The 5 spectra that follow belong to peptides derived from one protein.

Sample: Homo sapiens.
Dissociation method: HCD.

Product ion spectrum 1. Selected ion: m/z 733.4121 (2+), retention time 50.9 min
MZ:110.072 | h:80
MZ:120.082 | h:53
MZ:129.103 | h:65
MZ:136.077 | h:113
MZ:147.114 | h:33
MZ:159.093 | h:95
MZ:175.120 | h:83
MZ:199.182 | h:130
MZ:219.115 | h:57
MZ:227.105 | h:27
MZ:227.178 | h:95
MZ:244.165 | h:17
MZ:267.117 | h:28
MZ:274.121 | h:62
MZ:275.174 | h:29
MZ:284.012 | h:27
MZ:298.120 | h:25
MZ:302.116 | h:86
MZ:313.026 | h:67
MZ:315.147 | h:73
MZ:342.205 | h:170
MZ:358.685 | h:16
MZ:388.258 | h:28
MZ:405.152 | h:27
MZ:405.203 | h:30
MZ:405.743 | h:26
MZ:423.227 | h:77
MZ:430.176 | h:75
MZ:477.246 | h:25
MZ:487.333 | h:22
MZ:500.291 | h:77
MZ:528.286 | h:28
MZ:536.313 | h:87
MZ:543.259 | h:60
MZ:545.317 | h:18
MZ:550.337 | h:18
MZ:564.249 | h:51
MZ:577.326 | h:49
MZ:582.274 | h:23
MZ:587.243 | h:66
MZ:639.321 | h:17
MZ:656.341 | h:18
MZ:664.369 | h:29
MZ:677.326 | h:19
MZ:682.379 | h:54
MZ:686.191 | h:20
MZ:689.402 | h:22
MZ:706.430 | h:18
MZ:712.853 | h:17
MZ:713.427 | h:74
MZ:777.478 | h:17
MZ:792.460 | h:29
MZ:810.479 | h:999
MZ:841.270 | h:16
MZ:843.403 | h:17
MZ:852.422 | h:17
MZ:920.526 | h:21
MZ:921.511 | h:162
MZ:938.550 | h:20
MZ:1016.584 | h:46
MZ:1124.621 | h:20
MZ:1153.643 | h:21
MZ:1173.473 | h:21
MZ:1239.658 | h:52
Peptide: ILDWQPPEVIQK
Match probability: 0.99
What each peak is:
129.103,y1-H2O
147.114,y1
159.093,W immonium
199.182,a2
227.105,int PE
227.178,b2
274.121,int DW-CO
275.174,y2
302.116,int DW
315.147,int WQ
342.205,b3
388.258,y3
405.743,y7^2+
423.227,int PPEV
430.176,int DWQ
487.333,y4
500.291,a4
528.286,b4
536.313,int PPEVI
543.259,int LDWQ
639.321,b5-NH3
656.341,b5
664.369,int PPEVIQ
713.427,y6
810.479,y7
920.526,y8-H2O
921.511,y8-NH3
1124.621,y9
1239.658,y10

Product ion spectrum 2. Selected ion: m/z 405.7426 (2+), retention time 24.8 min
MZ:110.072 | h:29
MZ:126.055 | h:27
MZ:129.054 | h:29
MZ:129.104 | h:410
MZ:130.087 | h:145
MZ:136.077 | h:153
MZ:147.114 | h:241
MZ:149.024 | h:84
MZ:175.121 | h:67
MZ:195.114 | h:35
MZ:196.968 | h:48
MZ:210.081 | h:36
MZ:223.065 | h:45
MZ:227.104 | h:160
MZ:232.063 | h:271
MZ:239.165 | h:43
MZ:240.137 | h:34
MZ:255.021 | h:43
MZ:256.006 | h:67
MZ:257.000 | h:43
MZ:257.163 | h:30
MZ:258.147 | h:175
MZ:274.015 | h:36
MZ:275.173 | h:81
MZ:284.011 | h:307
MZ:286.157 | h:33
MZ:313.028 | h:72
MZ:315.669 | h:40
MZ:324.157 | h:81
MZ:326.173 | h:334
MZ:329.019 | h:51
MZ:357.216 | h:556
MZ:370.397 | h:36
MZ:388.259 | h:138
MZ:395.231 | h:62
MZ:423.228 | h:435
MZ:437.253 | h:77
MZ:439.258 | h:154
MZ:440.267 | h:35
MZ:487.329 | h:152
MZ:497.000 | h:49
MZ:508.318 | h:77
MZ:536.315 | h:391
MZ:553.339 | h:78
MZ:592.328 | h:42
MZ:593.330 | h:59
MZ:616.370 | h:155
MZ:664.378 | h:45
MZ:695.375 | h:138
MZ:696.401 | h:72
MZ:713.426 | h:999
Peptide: PPEVIQK
Match probability: 0.99
What each peak is:
129.104,y1-H2O
130.087,y1-NH3
147.114,y1
195.114,b2
227.104,int PE
257.163,y2-H2O
258.147,y2-NH3
275.173,y2
324.157,b3
326.173,int PEV
357.216,y6^2+
388.259,y3
395.231,a4
423.228,b4
439.258,int PEVI
487.329,y4
508.318,a5
536.315,b5
616.370,y5
664.378,b6
696.401,y6-NH3
713.426,y6

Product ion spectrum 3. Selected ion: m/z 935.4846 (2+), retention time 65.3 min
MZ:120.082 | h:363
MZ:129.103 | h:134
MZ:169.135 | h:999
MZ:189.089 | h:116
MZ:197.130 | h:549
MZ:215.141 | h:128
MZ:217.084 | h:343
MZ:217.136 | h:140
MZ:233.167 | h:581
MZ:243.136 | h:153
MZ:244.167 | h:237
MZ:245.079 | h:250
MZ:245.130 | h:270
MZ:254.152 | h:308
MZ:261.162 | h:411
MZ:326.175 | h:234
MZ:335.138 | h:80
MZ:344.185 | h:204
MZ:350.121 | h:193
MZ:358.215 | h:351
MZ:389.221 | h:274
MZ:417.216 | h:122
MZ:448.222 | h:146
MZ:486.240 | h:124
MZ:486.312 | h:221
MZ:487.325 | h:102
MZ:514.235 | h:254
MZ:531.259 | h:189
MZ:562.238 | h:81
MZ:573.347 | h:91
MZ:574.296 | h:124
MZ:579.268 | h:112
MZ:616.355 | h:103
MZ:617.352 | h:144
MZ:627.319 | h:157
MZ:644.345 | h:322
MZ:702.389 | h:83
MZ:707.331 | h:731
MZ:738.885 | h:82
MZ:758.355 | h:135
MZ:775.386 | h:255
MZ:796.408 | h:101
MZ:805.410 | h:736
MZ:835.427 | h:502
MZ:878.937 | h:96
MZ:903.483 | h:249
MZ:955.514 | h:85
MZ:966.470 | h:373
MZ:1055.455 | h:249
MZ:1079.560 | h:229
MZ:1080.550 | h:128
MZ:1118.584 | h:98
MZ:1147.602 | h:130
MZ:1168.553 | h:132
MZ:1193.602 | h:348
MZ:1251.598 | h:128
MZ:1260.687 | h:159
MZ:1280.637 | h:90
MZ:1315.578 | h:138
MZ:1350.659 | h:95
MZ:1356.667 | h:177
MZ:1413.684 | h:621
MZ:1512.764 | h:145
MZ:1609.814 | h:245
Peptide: LFPVGYNLMKPFLSED
Match probability: 0.99
What each peak is:
120.082,F immonium
169.135,int PV-CO
189.089,int SE-CO
197.130,int PV
217.084,int SE
217.136,int FP-CO
233.167,a2
245.079,y2-H2O
245.130,int FP
254.152,int PVG
261.162,b2
335.138,int GYN
350.121,y3
358.215,b3
417.216,int PVGY
448.222,int GYNL
486.312,int KPFL
531.259,int PVGYN
574.296,int PFLSE
644.345,int PVGYNL
707.331,y6
796.408,y14-H2O^2+
805.410,y14^2+
835.427,y7
878.937,y15^2+
966.470,y8
1079.560,y9
1193.602,y10
1260.687,b11
1356.667,y11
1413.684,y12
1512.764,y13
1609.814,y14

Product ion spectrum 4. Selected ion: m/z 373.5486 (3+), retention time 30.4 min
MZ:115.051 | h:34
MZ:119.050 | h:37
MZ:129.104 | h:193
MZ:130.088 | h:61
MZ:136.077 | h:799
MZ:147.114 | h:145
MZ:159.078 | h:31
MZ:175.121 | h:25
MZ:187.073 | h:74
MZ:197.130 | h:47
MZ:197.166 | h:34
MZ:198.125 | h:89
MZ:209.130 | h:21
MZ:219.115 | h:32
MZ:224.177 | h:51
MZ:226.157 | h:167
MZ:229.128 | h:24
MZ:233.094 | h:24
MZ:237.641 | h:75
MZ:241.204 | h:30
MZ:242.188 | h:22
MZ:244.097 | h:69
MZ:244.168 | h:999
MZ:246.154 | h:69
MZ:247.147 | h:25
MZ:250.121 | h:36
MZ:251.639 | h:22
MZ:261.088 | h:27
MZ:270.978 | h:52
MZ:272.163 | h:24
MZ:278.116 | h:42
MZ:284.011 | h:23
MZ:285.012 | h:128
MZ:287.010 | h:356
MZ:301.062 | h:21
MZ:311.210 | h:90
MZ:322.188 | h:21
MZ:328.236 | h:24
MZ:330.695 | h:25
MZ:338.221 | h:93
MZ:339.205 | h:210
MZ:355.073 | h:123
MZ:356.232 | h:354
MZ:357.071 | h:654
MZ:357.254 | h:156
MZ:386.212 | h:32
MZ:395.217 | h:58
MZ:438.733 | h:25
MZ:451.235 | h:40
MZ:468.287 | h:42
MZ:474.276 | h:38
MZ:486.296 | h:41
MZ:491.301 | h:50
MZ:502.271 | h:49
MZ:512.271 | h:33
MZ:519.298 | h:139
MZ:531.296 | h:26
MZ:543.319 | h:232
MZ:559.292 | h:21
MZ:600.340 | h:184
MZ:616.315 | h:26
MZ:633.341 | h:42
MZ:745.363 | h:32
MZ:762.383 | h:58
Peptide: KINYGGEIPK
Match probability: 0.99
What each peak is:
115.051,int GG
129.104,y1-H2O
130.088,y1-NH3
136.077,Y immonium
147.114,y1
159.078,int GE-CO
187.073,int GE
224.177,b2-H2O
226.157,y2-H2O
242.188,b2
244.097,int GGE
244.168,y2
250.121,int NY-CO
251.639,b4-NH3^2+
272.163,y5^2+
278.116,int NY
328.236,a3
338.221,b3-H2O
339.205,b3-NH3
356.232,b3
357.254,y3
468.287,y4-H2O
486.296,y4
491.301,a4
502.271,b4-NH3
519.298,b4
543.319,y5
559.292,b5-NH3
600.340,y6
616.315,b6-NH3
633.341,b6
745.363,b7-NH3
762.383,b7

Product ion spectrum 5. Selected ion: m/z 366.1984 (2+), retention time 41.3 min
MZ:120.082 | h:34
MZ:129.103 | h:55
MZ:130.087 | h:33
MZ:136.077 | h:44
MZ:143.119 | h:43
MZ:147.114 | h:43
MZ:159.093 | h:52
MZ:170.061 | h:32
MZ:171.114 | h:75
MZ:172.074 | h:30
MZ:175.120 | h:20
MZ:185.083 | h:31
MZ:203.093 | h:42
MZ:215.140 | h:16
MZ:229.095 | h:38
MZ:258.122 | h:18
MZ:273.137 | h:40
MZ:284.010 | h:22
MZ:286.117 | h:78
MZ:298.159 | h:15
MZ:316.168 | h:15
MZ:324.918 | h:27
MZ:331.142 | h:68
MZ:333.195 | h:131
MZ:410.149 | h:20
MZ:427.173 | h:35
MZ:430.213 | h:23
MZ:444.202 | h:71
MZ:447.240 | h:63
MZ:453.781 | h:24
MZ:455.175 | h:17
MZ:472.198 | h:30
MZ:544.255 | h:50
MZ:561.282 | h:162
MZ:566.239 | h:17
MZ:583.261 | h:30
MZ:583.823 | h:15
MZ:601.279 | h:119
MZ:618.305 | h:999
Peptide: LGNNWK
Match probability: 0.99
What each peak is:
129.103,y1-H2O
130.087,y1-NH3
143.119,a2
147.114,y1
159.093,W immonium
171.114,b2
172.074,int GN
229.095,int NN
286.117,int GNN
316.168,y2-NH3
333.195,y2
430.213,y3-NH3
447.240,y3
472.198,int GNNW
544.255,y4-NH3
561.282,y4
601.279,y5-NH3
618.305,y5

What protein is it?
SEC14-like protein 3 (SEC14L3, Q9UDX4).

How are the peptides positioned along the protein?
ILDWQPPEVIQK (71-82), PPEVIQK (76-82), LFPVGYNLMKPFLSED (197-212), LGNNWK (220-225), KINYGGEIPK (257-266).

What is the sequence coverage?
11% (44 of 400 residues).